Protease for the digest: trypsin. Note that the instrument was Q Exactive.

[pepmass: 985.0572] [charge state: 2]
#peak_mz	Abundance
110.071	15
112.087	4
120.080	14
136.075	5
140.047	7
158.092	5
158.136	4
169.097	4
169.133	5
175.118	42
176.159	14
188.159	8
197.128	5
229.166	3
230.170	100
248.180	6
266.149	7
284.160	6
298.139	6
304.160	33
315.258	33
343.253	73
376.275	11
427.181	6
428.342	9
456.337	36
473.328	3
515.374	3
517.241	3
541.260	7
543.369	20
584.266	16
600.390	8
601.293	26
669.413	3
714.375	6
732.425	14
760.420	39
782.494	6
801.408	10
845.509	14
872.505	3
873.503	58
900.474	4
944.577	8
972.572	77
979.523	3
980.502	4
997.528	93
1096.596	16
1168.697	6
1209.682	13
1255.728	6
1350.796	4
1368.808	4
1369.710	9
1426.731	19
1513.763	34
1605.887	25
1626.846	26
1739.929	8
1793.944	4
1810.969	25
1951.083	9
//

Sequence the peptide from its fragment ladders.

A precursor at m/z 985.0572 with charge 2+ means a neutral mass of 1968.100 Da.

For the y series, read from the C-terminus and start from water plus a proton (19.018):
y1 175.118: +156.100 = R
y2 304.160: +129.042 = E
y(n) 601.293: +297.133 = a gap, left open
y(n) 714.375: +113.082 = L/I
y(n) 801.408: +87.033 = S
y(n) 900.474: +99.066 = V
y(n) 997.528: +97.054 = P
y(n) 1096.596: +99.068 = V
y(n) 1209.682: +113.086 = L/I
y(n) 1369.710: +160.028 = C(+57.02)
y(n) 1426.731: +57.021 = G
y(n) 1513.763: +87.032 = S
y(n) 1626.846: +113.083 = L/I
The gap from the last y ion to the whole peptide (MH+) is 342.26, which corresponds to L/I with the terminal +229.16

We read the b series from the N-terminus, starting from a proton (1.007):
b1 343.253: +342.246 = L/I with the terminal +229.16
b2 456.337: +113.084 = L/I
b3 543.369: +87.032 = S
b4 600.390: +57.021 = G
b5 760.420: +160.030 = C(+57.02)
b6 873.503: +113.083 = L/I
b7 972.572: +99.069 = V
b9 1168.697: +196.125 = maybe P + V; order not shown
b10 1255.728: +87.031 = S
b11 1368.808: +113.080 = L/I

Partial sequence: [TMT6plex]-LLSGC[Carbamidomethyl]LVPVSL(297.133 Da)ER. Each L may be isoleucine.

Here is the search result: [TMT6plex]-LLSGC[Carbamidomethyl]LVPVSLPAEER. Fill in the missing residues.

297.133 = PAE (calculated 297.132)
Total: 1968.092 Da calculated, 1968.100 Da from the precursor.

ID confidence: 0.99
Interpreted peaks: 112.087 [imm. R-17] | 158.092 [y1-17] | 169.097 [internal-PA] | 169.133 [internal-VP-28] | 175.118 [y1] | 197.128 [internal-VP] | 230.170 [cleaved tag] | 266.149 [internal-PVS-18] | 284.160 [internal-PVS] | 298.139 [internal-PAE] | 304.160 [y2] | 315.258 [a1] | 343.253 [b1] | 427.181 [internal-PAEE] | 428.342 [a2] | 456.337 [b2] | 515.374 [a3] | 543.369 [b3] | 584.266 [y5-17] | 600.390 [b4] | 601.293 [y5] | 714.375 [y6] | 732.425 [a5] | 760.420 [b5] | 801.408 [y7] | 845.509 [a6] | 873.503 [b6] | 900.474 [y8] | 944.577 [a7] | 972.572 [b7] | 979.523 [y9-18] | 980.502 [y9-17] | 997.528 [y9] | 1096.596 [y10] | 1168.697 [b9] | 1209.682 [y11] | 1255.728 [b10] | 1350.796 [b11-18] | 1368.808 [b11] | 1369.710 [y12] | 1426.731 [y13] | 1513.763 [y14] | 1626.846 [y15]